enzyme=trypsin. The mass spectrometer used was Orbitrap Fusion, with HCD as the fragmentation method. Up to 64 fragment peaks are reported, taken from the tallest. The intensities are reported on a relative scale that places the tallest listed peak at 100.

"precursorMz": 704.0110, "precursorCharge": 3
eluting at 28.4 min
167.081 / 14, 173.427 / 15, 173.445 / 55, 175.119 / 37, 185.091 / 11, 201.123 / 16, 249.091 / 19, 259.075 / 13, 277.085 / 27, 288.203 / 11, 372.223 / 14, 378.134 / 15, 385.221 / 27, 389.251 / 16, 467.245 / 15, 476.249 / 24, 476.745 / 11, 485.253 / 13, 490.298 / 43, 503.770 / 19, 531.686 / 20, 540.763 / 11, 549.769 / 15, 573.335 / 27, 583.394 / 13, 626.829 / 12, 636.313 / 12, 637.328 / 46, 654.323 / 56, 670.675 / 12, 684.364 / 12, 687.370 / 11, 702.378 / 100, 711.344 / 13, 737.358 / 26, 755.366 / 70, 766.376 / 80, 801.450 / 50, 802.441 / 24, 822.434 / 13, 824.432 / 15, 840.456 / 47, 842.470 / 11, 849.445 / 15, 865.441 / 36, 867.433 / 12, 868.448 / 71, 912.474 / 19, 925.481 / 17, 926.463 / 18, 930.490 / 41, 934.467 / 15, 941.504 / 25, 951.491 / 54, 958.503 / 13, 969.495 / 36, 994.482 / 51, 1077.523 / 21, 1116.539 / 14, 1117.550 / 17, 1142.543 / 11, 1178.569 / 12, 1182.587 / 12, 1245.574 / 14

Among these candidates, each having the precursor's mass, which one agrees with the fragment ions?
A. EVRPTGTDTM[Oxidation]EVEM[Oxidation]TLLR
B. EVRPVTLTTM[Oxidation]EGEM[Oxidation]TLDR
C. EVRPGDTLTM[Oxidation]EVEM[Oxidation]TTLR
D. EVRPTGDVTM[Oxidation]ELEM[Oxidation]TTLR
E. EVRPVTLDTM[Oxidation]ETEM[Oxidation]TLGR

Candidate C, EVRPGDTLTM[Oxidation]EVEM[Oxidation]TTLR. Count of matched b and y ions: 4 for A, 3 for B, 17 for C, 9 for D and 2 for E.

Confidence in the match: confident, 99%
Assigned peaks:
175.119: y1
201.123: a2
249.091: int. TM[Oxidation]
259.075: int. M[Oxidation]E-H2O
277.085: int. M[Oxidation]E
288.203: y2
372.223: y3-NH3
378.134: int. TM[Oxidation]E
385.221: b3
389.251: y3
476.249: b9-H2O++
476.745: b9-NH3++
485.253: b9++
490.298: y4
549.769: b10-H2O++
573.335: y5-CH4SO
636.313: b6-H2O
637.328: y5
654.323: b6
702.378: y6-CH4SO
737.358: b13++
755.366: b7
766.376: y6
801.450: y7-CH4SO
840.456: a8
865.441: y7
868.448: b8
930.490: y8-CH4SO
941.504: a9
951.491: b9-H2O
969.495: b9
994.482: y8
1077.523: y9-CH4SO
1116.539: b10
1117.550: b10 iso1
1178.569: y10-CH4SO
1245.574: b11